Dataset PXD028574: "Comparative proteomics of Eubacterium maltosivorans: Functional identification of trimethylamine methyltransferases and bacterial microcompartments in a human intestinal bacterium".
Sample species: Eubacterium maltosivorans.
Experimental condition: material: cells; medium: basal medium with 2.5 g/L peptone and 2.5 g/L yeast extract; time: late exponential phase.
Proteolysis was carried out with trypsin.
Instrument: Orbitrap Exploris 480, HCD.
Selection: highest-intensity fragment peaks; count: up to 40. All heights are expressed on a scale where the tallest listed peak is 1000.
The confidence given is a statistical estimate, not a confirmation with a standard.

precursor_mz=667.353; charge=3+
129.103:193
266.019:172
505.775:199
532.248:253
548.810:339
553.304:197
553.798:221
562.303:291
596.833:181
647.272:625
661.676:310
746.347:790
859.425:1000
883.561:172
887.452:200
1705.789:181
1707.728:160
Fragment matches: y8 859.425 | y7 746.347 | y6 647.272 | prec-NH3^3 661.676 | b10-H2O^2 562.303 | y5 532.248 | b9-H2O^2 505.775 | b5-NH3 553.304
First choice: QVKVDKDNTIIVDGQGDR
Assignment confidence: toss-up, 60%